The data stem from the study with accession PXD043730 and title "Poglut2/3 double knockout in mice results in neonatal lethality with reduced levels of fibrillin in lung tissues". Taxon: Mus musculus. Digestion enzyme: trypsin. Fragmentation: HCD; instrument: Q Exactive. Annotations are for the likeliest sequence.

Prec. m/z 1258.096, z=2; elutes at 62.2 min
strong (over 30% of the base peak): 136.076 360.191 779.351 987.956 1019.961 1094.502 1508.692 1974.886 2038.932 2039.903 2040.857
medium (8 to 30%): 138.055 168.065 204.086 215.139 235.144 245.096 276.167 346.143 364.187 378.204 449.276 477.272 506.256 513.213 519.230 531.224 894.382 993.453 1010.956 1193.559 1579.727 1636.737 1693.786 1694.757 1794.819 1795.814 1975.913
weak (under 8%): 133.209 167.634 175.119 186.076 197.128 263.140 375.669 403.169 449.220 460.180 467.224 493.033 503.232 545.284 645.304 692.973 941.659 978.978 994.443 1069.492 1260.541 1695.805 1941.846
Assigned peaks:
ion	m/z
imm(Y)	136.076
y1	175.119
b2-H2O	197.128
b2	215.139
internal YV-CO	235.144
internal PM(+15.99)	245.096
internal YV	263.140
y2	276.167
internal PM(+15.99)T	346.143
b3-H2O	360.191
internal TYV	364.187
b3	378.204
a4	449.276
b4	477.272
y4	506.256
internal PM(+15.99)TGGA	531.224
y7	779.351
y8	894.382
y20-CH4SO^2+	987.956
y9	993.453
y20-H2O^2+	1010.956
y20^2+	1019.961
y21^2+	1069.492
y10	1094.502
y11	1193.559
y14	1508.692
y15	1579.727
y16	1636.737
y17	1693.786
y18	1794.819
y18 iso1	1795.814
y19	1941.846
y20	2038.932
Candidates, best first:
#1 ITYVPM(+15.99)TGGAPSMVTVDGTDTETR | 99%
Molecular formula: C105H171N27O40S2; Calculated mass: 2514.1618 Da; Explained intensity: 72%; Protein match: Tenascin (Tnc, Q80YX1); Location: 1651-1674; Organism: Mus musculus